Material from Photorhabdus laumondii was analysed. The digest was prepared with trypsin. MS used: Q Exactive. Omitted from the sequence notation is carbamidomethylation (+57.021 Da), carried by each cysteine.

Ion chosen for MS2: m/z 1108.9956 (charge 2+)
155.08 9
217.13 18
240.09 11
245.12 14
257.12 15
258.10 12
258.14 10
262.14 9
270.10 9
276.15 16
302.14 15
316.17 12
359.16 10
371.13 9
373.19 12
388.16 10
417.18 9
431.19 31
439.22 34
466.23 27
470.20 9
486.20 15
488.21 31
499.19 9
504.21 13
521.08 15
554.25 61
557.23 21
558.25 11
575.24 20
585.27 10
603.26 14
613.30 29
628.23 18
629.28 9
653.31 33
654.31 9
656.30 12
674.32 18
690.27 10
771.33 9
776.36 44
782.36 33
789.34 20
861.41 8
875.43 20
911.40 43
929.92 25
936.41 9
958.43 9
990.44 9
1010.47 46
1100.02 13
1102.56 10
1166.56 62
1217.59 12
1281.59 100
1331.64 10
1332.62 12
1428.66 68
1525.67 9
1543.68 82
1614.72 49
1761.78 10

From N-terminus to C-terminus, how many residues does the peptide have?
The peptide has 20 residues.

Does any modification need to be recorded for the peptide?
Affirmative: deamidation on N10.

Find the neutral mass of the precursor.
M = (m/z − 1.00728) × 2 = 2215.977 Da.

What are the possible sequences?
VSDGPFADFN[+0.9840]GVVEEVDYEK
Match confidence: 99%
Runners-up: -

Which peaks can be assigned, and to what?
1281.59 (y11); 1543.68 (y13); 1428.66 (y12); 1166.56 (y10); 554.25 (y4); 1614.72 (y14); 1010.47 (y8); 911.40 (y7); 439.22 (y3); 653.31 (y5); 782.36 (y6); 431.19 (PFAD internal); 929.92 (y16^2); 789.34 (b8); 674.32 (b7); 316.17 (PFA internal); 656.30 (b7-H2O); 373.19 (GPFA internal); 359.16 (b4); 585.27 (b6-H2O); 1761.78 (y15); 958.43 (y17^2); 1525.67 (y13-H2O); 654.31 (y5 isotope); 417.18 (DGPF internal); 771.33 (b8-H2O); 936.41 (b9)

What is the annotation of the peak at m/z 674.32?
The ion b7 accounts for m/z 674.32: the first 7 residues (VSDGPFA), charge 1+.